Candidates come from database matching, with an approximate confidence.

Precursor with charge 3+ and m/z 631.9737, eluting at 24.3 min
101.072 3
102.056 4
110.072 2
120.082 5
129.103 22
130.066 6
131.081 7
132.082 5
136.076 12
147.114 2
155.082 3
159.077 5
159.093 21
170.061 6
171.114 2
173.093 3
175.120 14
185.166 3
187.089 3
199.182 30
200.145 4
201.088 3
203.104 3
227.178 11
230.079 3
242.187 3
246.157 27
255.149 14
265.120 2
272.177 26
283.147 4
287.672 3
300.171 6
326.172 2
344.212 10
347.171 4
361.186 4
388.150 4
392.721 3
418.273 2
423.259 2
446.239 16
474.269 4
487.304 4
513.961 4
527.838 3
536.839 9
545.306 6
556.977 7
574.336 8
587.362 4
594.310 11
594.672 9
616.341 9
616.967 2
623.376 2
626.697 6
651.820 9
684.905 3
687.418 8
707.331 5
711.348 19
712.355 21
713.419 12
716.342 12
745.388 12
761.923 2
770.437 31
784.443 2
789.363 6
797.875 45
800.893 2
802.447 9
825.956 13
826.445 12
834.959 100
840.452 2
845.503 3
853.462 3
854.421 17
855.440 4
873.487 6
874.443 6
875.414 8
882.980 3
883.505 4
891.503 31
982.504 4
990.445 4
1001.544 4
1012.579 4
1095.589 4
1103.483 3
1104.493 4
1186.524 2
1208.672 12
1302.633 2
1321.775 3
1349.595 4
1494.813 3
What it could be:
- WLYEDGEQKEAALDAR, 99%
Modified residues: none; Formula: C83H124N22O29; Measured neutral mass: 1892.899 Da; Peptide ends: one end was not made by the enzyme; Residues the ladder does not order: G6-E7
Peak annotations:
797.875	y14^2+
246.157	y2
272.177	a2
159.093	imm(W)
854.421	y15^2+
175.120	y1
716.342	y13^2+
745.388	y7
136.076	imm(Y)
594.310	y11^2+
651.820	y12^2+
616.341	y6
300.171	b2
873.487	y8
789.363	y14-NH3^2+
545.306	y5
707.331	y13-H2O^2+
1349.595	b11
102.056	imm(E)
1001.544	y9
474.269	y4
361.186	y3
101.072	imm(Q)
1302.633	y12

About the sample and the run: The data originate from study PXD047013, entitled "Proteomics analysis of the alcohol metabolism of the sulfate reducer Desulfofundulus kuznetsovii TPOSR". Sample origin: Desulfofundulus sp. TPOSR. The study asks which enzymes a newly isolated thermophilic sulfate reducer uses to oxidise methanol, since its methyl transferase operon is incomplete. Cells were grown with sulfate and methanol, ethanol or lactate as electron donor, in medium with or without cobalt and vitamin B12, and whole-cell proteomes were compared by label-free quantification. Experimental condition: strain: TPOSR (DSM 110707); genome: GCF_011393055.1; material: cells; time: mid-exponential phase. Digestion of the proteins employed trypsin. Which instrument and fragmentation? Orbitrap Exploris 480 and HCD.